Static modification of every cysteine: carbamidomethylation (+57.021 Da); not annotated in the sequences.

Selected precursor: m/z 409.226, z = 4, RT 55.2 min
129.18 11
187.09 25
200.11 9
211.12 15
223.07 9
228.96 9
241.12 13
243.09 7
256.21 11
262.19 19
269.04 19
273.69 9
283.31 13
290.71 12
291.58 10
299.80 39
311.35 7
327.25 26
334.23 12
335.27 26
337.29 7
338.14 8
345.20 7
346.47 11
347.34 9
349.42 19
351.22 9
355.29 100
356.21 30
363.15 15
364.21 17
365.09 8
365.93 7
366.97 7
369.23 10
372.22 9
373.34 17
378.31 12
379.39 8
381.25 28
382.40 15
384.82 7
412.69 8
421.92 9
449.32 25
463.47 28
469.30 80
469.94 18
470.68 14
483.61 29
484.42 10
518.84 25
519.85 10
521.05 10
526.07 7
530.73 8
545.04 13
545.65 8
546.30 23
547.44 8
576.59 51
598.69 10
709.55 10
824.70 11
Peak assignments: 262.19 y2 | 546.30 y4 | 709.55 y5 | 469.30 y7++ | 518.84 y8++ | 576.59 y9++ | 384.82 y9+++ | 256.21 b2 | 355.29 b3 | 299.80 b5++ | 349.42 b6++ | 463.47 b8++ | 545.04 b9++ | 381.25 y3-H2O | 337.29 b3-H2O | 327.25 a3 | 356.21 b3 13C | 547.44 y4 13C
Leading candidate: RVVKDVLDYFHSR - very high, 99%
Molecular formula: C74H116N22O20; Matched intensity: 49%

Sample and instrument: Biological source: Gallus gallus. Protein digestion was performed with trypsin. Note that the instrument was LTQ Orbitrap Velos. Low-resolution MS/MS; allow 0.5 m/z on fragment masses.